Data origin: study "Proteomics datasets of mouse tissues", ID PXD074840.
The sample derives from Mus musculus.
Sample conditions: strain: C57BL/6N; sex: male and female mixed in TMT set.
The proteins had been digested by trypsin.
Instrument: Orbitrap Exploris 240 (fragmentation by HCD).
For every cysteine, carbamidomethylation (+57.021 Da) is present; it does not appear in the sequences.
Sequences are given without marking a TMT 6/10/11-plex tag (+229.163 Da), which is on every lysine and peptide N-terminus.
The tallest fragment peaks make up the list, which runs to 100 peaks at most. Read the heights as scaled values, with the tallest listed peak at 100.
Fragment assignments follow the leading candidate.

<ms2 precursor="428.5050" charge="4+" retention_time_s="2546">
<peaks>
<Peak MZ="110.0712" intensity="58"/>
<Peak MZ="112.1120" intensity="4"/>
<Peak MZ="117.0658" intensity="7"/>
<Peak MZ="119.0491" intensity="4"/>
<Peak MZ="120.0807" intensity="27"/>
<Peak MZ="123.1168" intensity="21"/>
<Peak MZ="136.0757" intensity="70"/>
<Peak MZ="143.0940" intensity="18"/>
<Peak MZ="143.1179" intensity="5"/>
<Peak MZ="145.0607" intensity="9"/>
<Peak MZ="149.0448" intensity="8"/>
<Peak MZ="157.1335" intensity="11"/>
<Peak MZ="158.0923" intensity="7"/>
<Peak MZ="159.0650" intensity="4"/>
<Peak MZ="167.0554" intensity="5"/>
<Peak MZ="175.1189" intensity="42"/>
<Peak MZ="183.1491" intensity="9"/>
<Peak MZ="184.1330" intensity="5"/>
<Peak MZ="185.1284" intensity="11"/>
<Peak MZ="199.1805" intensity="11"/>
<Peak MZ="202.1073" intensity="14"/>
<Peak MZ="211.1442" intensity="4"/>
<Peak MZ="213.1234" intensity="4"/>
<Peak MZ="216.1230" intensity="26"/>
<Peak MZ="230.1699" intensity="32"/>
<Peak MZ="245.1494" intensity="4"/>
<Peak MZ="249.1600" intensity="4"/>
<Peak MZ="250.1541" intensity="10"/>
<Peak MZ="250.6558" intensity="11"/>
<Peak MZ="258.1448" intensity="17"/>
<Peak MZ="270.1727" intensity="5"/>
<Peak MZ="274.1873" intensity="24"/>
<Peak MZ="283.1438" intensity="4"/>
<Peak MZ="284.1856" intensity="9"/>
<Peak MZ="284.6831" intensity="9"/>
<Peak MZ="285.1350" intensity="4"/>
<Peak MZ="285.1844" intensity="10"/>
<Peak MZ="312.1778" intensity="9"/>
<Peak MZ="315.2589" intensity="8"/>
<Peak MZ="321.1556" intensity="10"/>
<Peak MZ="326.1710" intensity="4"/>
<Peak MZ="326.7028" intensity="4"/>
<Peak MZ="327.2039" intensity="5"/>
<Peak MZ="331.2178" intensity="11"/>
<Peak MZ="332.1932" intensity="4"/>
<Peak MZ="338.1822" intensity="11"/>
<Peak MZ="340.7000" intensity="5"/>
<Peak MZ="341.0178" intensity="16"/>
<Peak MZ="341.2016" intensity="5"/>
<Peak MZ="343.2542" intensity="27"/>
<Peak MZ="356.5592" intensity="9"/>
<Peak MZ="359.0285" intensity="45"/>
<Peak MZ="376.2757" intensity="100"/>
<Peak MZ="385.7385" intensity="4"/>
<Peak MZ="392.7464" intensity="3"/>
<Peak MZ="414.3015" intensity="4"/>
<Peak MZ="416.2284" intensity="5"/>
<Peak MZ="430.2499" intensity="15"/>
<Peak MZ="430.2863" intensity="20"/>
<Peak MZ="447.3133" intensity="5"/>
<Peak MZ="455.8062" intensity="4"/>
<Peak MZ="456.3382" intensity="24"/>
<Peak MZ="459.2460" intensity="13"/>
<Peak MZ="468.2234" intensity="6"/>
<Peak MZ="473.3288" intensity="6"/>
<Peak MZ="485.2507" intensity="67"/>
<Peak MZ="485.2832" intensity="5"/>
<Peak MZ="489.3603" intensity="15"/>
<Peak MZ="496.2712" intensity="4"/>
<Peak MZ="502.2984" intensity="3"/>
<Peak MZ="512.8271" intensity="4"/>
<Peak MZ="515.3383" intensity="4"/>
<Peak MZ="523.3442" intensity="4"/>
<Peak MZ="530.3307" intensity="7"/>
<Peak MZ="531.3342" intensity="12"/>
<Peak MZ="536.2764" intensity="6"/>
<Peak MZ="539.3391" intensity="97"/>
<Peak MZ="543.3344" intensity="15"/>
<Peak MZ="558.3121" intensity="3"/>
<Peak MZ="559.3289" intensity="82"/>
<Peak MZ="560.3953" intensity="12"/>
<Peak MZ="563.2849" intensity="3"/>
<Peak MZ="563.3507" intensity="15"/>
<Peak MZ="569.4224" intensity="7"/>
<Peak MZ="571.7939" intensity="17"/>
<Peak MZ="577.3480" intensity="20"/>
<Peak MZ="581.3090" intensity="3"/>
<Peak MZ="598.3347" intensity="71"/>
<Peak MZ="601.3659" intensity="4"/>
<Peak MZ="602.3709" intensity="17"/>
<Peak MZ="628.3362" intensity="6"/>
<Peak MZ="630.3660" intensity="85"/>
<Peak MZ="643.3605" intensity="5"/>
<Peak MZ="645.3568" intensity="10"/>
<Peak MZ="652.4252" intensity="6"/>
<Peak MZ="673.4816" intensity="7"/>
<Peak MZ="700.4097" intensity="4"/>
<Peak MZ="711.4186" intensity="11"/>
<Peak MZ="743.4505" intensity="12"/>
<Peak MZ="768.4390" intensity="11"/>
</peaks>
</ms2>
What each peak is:
  175.1189 y1+
  312.1778 y2+
  459.2460 y3+
  558.3121 y4+
  536.2764 y8++
  571.7939 y9++
  628.3362 y10++
  343.2542 b1+
  456.3382 b2+
  569.4224 b3+
  455.8062 b6++
  512.8271 b7++
  577.3480 b8++
  700.4097 b10++
  158.0923 y1-NH3+
  563.2849 y9-NH3++
  315.2589 a1+
  110.0712 imm H
  120.0807 imm F
  230.1699 tag ion
Candidates:
1) ILLANRNEVFHR | very strong
Formula: C74[13C]4H128N23[15N]O19
Calculated monoisotopic mass: 1709.9892 Da
Precursor mass error: +1.0 ppm
Matched intensity: 21%
Backbone bonds with an ion: 10 of 11
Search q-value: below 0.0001
Source protein: Glutaryl-CoA dehydrogenase, mitochondrial (Gcdh, Q60759)
Protein's organism: Mus musculus
Neutral mass: 1709.991 Da